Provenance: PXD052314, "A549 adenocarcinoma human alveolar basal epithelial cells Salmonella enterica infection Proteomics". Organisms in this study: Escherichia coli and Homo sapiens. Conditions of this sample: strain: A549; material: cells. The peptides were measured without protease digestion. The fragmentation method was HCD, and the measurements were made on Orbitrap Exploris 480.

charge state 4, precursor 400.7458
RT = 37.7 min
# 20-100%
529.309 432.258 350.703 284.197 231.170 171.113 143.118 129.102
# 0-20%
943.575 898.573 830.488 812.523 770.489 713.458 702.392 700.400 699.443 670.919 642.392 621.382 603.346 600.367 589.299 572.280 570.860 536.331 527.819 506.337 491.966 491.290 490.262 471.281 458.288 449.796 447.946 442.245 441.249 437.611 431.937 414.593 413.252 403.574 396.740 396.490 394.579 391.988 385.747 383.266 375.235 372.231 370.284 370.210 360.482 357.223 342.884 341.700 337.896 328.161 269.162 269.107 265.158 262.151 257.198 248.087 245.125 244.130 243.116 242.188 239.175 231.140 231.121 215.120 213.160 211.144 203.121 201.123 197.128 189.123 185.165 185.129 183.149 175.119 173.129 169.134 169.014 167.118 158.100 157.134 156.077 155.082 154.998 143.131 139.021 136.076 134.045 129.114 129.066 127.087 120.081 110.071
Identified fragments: [(129.11, "Imm-R"), (175.12, "y1+"), (243.12, "b2-NH3+"), (245.13, "y2-NH3+"), (262.15, "y2+"), (265.16, "y5++"), (337.90, "y9+++"), (357.22, "y3-H2O+"), (370.28, "internal IKK"), (375.24, "y3+"), (385.75, "y7++"), (396.49, "prec-NH3++++"), (396.74, "prec-NH3++++ M+1"), (414.59, "y11+++"), (432.26, "y4+"), (442.25, "b4-H2O+"), (449.80, "y8++"), (471.28, "b8-NH3++"), (491.29, "y13+++"), (506.34, "y9++"), (527.82, "b9-NH3++"), (529.31, "y5+"), (536.33, "b9++"), (570.86, "y10++"), (572.28, "b5-NH3+"), (589.30, "b5+"), (621.38, "y11++"), (642.39, "y6+"), (670.92, "y12++"), (702.39, "b6+"), (770.49, "y7+"), (830.49, "b7+"), (898.57, "y8+")]
Peptide: KMVTEIKKIPGISR [99%]
Modified residues: none
Calculated monoisotopic mass: 1598.9542 Da
Explained intensity: 33%
Bonds covered: 13 of 13
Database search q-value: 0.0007
Measured neutral mass: 1598.954 Da
Residues whose order the peaks leave open: none